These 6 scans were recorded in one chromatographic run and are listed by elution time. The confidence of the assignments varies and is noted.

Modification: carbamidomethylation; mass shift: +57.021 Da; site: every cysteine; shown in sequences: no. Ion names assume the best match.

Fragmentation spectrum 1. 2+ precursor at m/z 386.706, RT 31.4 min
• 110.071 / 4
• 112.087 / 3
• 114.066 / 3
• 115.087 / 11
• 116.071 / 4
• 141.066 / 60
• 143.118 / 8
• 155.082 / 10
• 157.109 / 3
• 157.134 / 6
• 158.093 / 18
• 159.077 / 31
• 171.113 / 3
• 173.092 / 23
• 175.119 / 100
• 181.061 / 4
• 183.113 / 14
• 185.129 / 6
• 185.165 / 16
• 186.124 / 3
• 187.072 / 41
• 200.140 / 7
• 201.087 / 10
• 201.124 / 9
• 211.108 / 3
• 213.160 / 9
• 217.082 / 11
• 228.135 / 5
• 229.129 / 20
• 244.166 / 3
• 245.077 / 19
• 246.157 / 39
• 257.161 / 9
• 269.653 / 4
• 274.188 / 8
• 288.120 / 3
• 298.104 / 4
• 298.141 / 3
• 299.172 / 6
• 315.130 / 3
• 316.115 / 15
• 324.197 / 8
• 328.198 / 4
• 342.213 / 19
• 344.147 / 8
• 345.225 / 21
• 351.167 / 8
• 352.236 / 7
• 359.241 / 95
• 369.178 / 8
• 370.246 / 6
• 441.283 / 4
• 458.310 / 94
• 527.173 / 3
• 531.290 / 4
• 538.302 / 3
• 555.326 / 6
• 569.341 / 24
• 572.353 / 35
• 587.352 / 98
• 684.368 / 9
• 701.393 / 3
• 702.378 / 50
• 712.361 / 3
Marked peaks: 175.119 y1 +R; 246.157 y2 +A; 359.241 y3 +L; 187.072 b2 +GE; 157.109 y1-H2O; 158.093 y1-NH3; 229.129 y2-NH3; 342.213 y3-NH3; 159.077 a2; 112.087 immonium R-NH3
Suggested sequence: GEPELAR as its M+1 isotope
Confidence: probable, 85%
Other candidates: none
Molecular formula: C32H54N10O12
Matched intensity: 34%

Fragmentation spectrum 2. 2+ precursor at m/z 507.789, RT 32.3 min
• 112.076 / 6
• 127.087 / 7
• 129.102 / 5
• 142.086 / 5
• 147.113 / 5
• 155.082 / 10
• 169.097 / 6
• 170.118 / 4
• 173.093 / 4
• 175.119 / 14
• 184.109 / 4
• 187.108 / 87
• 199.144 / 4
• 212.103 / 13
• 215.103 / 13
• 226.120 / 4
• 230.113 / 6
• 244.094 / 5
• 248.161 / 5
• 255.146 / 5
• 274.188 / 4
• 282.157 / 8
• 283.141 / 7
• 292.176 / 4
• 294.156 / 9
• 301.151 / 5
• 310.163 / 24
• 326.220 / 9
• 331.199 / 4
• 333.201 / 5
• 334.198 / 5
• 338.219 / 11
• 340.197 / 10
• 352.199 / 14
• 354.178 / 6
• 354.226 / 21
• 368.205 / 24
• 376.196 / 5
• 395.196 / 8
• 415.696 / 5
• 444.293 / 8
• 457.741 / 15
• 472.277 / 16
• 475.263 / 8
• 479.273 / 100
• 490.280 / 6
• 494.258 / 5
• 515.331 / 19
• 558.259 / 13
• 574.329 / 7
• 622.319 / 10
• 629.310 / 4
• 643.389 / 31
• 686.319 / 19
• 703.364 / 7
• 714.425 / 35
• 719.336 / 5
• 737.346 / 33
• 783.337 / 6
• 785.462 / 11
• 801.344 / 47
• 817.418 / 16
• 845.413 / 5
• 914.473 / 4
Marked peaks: 175.119 y1 +R; 274.188 y2 +V; 444.293 y4 +AV; 515.331 y5 +A; 643.389 y6 +Q; 714.425 y7 +A; 785.462 y8 +A; 230.113 b3 +AGT; 301.151 b4 +A; 212.103 b3-H2O; 283.141 b4-H2O; 354.178 b5-H2O
Suggested sequence: AGTAAQAAVVR
Confidence: secure, 99%
Other candidates: none
Molecular formula: C42H75N15O14
Matched intensity: 19%

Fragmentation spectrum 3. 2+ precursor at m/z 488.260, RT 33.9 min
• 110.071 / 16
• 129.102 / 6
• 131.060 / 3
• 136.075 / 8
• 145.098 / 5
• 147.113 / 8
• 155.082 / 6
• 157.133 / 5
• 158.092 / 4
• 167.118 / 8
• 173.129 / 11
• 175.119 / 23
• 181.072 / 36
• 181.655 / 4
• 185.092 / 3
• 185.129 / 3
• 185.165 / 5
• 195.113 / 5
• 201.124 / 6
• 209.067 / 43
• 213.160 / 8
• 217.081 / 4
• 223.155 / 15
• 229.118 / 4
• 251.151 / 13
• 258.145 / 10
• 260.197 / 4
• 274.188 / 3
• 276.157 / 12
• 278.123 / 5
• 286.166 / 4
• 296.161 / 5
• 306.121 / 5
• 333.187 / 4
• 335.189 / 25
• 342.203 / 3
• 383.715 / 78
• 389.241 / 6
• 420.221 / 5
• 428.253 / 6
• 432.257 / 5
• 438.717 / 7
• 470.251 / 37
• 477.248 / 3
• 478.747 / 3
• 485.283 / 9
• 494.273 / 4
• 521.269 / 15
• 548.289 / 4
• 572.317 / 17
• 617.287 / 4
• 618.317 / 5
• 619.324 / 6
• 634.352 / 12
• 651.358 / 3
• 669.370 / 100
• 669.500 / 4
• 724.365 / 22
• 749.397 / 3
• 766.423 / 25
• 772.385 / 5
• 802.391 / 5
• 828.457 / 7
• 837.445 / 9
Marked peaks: 175.119 y1 +R; 274.188 y2 +V; 494.273 y4 +YG; 724.365 y6 +TE; 837.445 y7 +L; 251.151 b2 +HL; 158.092 y1-NH3; 477.248 y4-NH3; 223.155 a2; 478.747 prec-H2O^2; 110.071 immonium H; 136.075 immonium Y
Suggested sequence: HLTEYGVR as its M+1 isotope
Confidence: favoured, 75%
Other candidates: none

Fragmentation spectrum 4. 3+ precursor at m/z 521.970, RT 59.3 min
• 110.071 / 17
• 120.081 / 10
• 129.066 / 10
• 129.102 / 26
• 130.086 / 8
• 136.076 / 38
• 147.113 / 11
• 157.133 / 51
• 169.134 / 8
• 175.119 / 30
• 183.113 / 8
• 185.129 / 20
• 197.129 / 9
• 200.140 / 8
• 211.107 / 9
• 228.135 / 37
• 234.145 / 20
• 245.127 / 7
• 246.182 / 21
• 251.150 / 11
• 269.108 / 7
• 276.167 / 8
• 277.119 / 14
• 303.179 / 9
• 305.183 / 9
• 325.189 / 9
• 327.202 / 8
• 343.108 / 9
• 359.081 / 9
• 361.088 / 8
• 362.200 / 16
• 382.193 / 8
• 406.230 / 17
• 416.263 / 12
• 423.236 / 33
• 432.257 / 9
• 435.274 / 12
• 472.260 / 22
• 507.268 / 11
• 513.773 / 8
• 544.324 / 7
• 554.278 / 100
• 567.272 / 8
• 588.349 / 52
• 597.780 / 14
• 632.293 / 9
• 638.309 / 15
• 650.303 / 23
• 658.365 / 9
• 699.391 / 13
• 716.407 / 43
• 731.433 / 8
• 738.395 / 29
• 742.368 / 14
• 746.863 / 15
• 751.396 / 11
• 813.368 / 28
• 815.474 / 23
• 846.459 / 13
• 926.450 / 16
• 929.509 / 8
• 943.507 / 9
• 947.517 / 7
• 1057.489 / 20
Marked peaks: 175.119 y1 +R; 276.167 y2 +T; 423.236 y3 +F; 554.278 y4 +M; 738.395 y6 +AL; 185.129 b2 +AI; 157.133 a2; 120.081 immonium F
Suggested sequence: AIQEVKRALMFTR as its M+1 isotope
Confidence: secure, 98%
Other candidates: none
Molecular formula: C69H119N21O18S
Matched intensity: 26%

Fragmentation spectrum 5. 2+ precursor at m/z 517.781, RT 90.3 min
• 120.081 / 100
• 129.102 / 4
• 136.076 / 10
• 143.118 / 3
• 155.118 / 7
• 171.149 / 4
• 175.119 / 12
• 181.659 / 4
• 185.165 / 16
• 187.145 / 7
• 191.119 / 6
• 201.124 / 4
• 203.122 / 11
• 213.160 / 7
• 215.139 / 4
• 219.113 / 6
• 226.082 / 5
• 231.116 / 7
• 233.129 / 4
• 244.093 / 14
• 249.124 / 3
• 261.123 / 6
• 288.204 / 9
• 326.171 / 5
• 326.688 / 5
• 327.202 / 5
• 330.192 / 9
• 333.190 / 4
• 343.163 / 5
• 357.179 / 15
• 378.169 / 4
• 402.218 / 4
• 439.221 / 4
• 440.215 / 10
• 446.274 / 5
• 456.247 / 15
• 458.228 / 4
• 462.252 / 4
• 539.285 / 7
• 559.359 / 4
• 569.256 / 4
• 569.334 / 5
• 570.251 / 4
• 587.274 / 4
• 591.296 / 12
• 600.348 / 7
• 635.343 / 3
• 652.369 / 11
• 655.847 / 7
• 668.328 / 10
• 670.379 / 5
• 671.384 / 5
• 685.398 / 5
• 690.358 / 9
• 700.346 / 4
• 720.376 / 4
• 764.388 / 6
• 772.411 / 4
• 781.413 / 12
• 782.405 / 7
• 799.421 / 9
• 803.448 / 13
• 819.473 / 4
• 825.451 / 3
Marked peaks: 175.119 y1 +R; 462.252 y4 +VMG; 591.296 y5 +E; 690.358 y6 +V; 803.448 y7 +L; 231.116 b2 +VM; 671.384 b6; 203.122 a2
Suggested sequence: VMLVEVMGR as its M+1 isotope
Confidence: probable, 90%
Other candidates: none
Molecular formula: C44H80N12O12S2
Matched intensity: 14%

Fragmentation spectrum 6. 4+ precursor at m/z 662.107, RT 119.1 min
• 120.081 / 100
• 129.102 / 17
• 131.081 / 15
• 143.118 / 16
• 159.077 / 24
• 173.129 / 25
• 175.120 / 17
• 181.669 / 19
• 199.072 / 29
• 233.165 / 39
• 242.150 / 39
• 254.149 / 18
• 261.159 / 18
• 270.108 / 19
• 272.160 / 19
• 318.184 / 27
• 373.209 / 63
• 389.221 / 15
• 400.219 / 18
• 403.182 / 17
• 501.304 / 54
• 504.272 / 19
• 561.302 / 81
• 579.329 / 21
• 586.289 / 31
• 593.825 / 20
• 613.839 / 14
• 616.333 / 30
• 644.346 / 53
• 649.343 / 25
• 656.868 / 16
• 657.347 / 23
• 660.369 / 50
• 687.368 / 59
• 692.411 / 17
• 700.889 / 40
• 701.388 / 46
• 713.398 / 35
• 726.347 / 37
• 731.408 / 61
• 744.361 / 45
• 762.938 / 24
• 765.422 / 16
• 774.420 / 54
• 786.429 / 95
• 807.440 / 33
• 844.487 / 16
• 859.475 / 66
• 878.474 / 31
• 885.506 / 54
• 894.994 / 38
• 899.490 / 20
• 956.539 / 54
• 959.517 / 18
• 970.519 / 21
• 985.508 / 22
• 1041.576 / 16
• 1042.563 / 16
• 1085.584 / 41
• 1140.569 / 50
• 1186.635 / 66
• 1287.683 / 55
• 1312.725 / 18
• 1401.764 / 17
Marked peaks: 373.209 y3 +PEK; 501.304 y4 +K; 616.333 y5 +D; 687.368 y6 +A; 786.429 y7 +V; 885.506 y8 +V; 956.539 y9 +A; 1085.584 y10 +E; 1186.635 y11 +T; 593.825 y11^2; 1287.683 y12 +T; 644.346 y12^2; 700.889 y13^2 +L; 774.420 y14^2 +F; 859.475 y16^2 +GL; 894.994 y17^2 +A; 159.077 b2 +SA; 272.160 b3 +L; 400.219 b4 +Q; 586.289 b6 +N(+0.98)A; 744.361 b8 +AS; 985.508 b11 +IAG; 129.102 y1-H2O; 242.150 y4-H2O^2; 765.422 y14-H2O^2; 254.149 b3-H2O; 726.347 b8-H2O; 131.081 a2; 233.165 LF-CO internal; 261.159 LF internal; 318.184 GLF internal; 389.221 AGLF internal; 403.182 TTEA internal; 120.081 immonium F; 701.388 y13^2 iso1
Suggested sequence: SALQN(+0.98)AASIAGLFLTTEAVVADKPEK
Confidence: probable, 90%
Other candidates: none
Molecular formula: C117H193N29O40
Matched intensity: 65%

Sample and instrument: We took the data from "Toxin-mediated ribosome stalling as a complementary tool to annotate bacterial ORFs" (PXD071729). Species sampled: Mycobacterium tuberculosis H37Rv. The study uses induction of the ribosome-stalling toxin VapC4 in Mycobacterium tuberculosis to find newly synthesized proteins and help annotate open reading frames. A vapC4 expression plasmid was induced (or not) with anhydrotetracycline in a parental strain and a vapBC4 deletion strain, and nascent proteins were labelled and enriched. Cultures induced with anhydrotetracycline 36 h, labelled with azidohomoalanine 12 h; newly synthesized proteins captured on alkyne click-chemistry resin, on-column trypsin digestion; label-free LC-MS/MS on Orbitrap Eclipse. Protein cleavage by trypsin. The data come from Orbitrap Eclipse.